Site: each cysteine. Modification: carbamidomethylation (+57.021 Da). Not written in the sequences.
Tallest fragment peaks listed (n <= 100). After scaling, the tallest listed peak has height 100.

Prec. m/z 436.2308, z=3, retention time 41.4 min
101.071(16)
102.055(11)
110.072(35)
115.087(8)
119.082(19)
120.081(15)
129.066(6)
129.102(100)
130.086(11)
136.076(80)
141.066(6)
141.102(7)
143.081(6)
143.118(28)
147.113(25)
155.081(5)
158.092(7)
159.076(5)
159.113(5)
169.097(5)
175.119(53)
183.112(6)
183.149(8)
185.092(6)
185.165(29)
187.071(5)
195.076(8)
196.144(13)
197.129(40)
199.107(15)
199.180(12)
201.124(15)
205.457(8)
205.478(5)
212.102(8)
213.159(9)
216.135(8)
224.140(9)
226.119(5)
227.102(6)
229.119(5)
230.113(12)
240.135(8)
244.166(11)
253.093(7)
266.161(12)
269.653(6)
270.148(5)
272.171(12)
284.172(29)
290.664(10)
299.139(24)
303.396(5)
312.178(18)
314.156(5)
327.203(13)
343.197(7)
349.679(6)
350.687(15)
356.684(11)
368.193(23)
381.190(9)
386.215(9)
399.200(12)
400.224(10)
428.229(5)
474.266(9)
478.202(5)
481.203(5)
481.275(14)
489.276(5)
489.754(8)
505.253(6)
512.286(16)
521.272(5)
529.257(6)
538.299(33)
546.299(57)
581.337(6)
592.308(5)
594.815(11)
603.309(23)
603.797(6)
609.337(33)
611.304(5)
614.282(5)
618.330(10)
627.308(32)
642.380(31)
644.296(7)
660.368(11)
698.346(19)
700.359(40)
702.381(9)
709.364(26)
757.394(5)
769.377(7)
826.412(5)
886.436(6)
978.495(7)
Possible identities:
  TGGIIVTNDNFR 90%
PTMs: none | Calculated mass: 1305.6677 Da | Error: +2.2 ppm | Species: Homo sapiens | Residues whose order the peaks leave open: I5-T7, N8-F11
Peak identities:
m/z 120.081: F immonium
m/z 141.066: b2-H2O
m/z 158.092: y1-NH3
m/z 159.076: b2
m/z 175.119: y1
m/z 489.754: y8++
m/z 546.299: y9++
m/z 603.309: y11++
m/z 642.380: b7
m/z 978.495: y8

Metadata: The biological material was derived from Homo sapiens. Sample details: material: cells; extract: anti-Flag immunoprecipitation. Peptides were generated by digestion with trypsin. The measurements used Q Exactive HF as the mass spectrometer and HCD for fragmentation.